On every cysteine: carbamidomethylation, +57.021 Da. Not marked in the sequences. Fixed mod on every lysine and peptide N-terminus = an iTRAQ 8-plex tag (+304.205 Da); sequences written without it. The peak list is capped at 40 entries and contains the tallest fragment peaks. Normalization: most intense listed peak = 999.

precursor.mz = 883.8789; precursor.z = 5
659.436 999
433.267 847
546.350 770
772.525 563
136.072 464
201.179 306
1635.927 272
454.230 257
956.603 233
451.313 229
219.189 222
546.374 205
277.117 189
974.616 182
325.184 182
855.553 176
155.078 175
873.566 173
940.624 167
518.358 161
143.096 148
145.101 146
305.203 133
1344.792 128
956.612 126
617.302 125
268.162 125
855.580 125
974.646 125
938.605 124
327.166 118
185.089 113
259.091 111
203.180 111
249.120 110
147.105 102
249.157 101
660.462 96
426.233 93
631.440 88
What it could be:
- QLLLTTPGLGEYISGSILFEETLYQSTTDGKK (0.90)
Chemical formula: C179[13C]21H324N45[15N]3O62 | Precursor error: -16.1 ppm | Cleavages seen: 10 of 31 | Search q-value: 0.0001 | Protein's organism: Arachis hypogaea | Neutral mass: 4414.358 Da | Residues whose order the peaks leave open: P7-L23, Y24-Q25, S26-D29, G30-K31
Ions assigned: 451.313 is y1 | 940.624 is y3 | 1344.792 is y7 | 1635.927 is y9 | 433.267 is b1 | 546.350 is b2 | 659.436 is b3 | 772.525 is b4 | 873.566 is b5 | 974.616 is b6 | 855.553 is b5-H2O | 956.612 is b6-H2O | 518.358 is a2 | 631.440 is a3 | 249.120 is int FE-CO | 259.091 is int EE | 268.162 is int PGL | 277.117 is int FE | 325.184 is int PGLG | 454.230 is int PGLGE

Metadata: Species of origin: Arachis hypogaea. Experimental condition: run type: fraction series; material: shell; extract: high-pH reversed-phase peptide fraction; itraq channels: mixed treatment conditions. Peptides were produced with trypsin as the protease. The mass spectrometer was TripleTOF 5600.